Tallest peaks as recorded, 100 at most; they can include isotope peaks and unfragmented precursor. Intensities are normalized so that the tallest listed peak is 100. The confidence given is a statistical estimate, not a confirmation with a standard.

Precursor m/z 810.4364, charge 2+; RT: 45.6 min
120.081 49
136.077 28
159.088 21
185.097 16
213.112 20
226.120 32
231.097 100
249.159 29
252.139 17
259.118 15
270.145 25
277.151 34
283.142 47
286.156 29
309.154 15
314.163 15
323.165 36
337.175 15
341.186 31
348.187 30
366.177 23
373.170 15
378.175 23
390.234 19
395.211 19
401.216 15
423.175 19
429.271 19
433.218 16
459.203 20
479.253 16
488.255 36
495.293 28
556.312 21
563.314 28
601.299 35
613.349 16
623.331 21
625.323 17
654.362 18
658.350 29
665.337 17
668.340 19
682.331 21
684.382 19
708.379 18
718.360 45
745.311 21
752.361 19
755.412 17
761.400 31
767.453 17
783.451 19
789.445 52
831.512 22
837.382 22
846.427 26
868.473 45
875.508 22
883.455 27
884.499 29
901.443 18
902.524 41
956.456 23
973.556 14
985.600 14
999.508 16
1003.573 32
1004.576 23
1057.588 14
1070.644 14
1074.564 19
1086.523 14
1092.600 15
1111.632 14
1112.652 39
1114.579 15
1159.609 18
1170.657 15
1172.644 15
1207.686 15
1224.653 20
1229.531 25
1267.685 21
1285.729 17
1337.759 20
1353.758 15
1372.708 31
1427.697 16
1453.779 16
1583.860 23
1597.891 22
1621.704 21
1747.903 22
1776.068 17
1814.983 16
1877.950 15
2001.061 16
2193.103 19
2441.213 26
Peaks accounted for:
  231.10 y2
  378.18 y3
  718.36 y7
  1159.61 y12
  277.15 b2
  390.23 b3
  789.45 b8
  902.52 b9
  1070.64 b11
  658.35 b7-18
  884.50 b9-18
  1224.65 b13-18
  249.16 a2
  270.15 internal-PAT
  341.19 internal-PATA
  348.19 internal-YLA
  488.26 internal-PATAF
  120.08 Imm-F
  136.08 Imm-Y
Best hit: LYLAASGLLPATAFPD
Certainty: 99%
PTMs: none | Protein: Solute carrier family 15 member 3 (SLC15A3, Q8IY34) | Species: Homo sapiens

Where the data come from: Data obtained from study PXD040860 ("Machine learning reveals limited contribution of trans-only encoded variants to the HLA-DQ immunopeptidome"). Biological source: Homo sapiens. Sample conditions: run type: fraction series; strain: IHW09013; material: HLA-homozygous B lymphoblastoid cells; medium: RPMI with 15% fetal bovine serum and sodium pyruvate; extract: HLA-DQ-bound peptides (SPVL3 antibody affinity eluate); fraction: RP-HPLC fraction 27. The peptides under study were measured in the absence of a protease digestion step. The peptides were measured on TripleTOF 5600.